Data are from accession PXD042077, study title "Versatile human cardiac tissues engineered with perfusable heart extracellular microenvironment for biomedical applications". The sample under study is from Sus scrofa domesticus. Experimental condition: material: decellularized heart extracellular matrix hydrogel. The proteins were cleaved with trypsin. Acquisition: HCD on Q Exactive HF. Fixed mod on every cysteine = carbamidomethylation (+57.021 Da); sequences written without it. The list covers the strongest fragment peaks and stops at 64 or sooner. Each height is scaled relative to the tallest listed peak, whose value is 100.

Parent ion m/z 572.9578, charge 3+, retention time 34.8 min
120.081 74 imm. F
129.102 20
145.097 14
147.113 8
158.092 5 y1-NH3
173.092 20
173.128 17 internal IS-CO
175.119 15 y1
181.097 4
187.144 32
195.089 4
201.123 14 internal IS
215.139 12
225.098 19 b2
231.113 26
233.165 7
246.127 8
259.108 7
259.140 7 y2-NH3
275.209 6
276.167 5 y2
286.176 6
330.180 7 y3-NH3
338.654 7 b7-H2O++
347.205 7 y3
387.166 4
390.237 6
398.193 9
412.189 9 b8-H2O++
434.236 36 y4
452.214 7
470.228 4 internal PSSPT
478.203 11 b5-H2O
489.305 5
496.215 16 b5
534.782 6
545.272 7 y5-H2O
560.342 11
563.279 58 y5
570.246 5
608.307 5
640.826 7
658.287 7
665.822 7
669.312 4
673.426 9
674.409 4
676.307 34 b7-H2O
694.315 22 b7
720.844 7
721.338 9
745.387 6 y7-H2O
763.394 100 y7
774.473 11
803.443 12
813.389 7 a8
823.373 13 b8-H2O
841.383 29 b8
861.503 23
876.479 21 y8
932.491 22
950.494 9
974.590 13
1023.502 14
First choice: HSPSSPTFISIESATR - almost certain
Theoretical neutral mass: 1715.8479 Da; Precursor error: +2.2 ppm; Bonds covered: 10 of 15; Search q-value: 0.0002; Precursor neutral mass: 1715.852 Da; Order taken from the database: H1-S2, P3-S5, P6-T7, S10-I11
Probable second peptide in the scan: TALSTIAVATAK (2+), giving y1 147.113 | b2 173.092 | b3 286.176 | y4 390.237 | y5 489.305 | y6 560.342 | y7 673.426 | y8 774.473 | y9 861.503 | y10 974.590